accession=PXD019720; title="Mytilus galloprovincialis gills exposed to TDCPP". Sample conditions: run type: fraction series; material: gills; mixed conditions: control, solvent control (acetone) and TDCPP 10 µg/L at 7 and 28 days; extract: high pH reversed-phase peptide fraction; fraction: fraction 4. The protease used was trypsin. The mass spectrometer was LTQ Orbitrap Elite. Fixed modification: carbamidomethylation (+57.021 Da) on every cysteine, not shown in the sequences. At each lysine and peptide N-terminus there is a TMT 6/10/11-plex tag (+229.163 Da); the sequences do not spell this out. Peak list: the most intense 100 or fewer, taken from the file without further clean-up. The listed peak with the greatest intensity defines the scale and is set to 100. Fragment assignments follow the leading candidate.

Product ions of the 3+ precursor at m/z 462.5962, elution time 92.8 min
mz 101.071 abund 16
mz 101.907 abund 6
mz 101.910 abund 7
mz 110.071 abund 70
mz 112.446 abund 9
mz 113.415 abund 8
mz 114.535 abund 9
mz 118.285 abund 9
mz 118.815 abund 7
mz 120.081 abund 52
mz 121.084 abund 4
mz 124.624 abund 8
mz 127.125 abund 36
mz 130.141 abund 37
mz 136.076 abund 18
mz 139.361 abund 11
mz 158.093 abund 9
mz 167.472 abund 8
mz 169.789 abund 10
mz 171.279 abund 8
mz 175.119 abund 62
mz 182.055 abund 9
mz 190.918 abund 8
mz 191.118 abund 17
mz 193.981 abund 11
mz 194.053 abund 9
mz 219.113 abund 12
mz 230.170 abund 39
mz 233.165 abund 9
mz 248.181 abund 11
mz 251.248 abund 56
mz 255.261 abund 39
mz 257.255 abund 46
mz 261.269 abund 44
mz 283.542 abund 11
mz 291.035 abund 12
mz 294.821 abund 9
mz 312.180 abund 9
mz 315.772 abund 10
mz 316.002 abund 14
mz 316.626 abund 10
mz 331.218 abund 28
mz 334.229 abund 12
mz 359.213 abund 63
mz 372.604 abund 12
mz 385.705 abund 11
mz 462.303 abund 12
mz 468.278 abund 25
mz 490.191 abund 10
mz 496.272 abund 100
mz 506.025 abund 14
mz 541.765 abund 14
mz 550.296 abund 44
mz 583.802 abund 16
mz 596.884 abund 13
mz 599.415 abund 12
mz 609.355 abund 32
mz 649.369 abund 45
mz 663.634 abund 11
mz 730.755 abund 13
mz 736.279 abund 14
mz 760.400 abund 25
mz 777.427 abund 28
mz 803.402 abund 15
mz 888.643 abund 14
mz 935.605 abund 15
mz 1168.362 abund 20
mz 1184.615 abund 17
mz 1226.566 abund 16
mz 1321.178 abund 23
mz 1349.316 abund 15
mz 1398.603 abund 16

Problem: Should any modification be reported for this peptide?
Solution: No reportable modification.

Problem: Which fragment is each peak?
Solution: {"175.119": "y1 +R", "550.296": "y4 +FID", "649.369": "y5 +V", "777.427": "y6 +Q", "359.213": "b1 +E", "496.272": "b2 +H", "609.355": "b3 +L", "158.093": "y1-NH3", "760.400": "y6-NH3", "331.218": "a1", "468.278": "a2", "101.071": "immonium Q", "110.071": "immonium H", "120.081": "immonium F", "230.170": "cleaved tag", "127.125": "reporter ion", "130.141": "reporter ion", "121.084": "immonium F 13C"}

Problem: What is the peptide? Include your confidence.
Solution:
  EHLQVFIDR - 99%

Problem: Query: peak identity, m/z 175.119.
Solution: Ion: y1. m/z: 175.119. Corresponds to the last residue (R), charge 1+.

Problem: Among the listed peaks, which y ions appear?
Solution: y1, y4, y5 and y6.